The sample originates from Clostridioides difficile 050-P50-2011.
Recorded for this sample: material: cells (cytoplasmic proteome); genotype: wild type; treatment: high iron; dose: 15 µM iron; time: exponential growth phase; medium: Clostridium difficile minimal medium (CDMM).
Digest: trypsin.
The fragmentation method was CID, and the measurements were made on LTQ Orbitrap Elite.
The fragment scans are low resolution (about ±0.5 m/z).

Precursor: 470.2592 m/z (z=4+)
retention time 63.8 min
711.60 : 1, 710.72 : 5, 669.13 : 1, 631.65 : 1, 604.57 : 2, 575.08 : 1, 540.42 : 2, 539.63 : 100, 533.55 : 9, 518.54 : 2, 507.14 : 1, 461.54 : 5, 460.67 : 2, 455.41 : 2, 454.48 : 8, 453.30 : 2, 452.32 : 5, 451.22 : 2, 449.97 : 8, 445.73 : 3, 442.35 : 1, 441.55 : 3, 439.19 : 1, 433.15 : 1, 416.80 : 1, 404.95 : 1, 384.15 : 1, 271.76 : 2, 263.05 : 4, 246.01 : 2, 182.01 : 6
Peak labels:
| m/z | ion |
|---|---|
| 449.97 | y8++ |
| 518.54 | y9++ |
| 710.72 | y13++ |
| 539.63 | y15+++ |
| 263.05 | b2 |
| 533.55 | y15-H2O+++ |
Putative IDs:
1. DM[Oxidation]PVGTIIHNIELKPGK	99%
Mods: oxidation on M2
Formula: C83H140N22O25S
Theoretical neutral mass: 1877.0081 Da
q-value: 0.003
Taxon: Clostridioides difficile
Precursor neutral mass: 1877.008 Da
Stretches of unproven order: D1-M2, P3-V4, G5-I8, N10-K17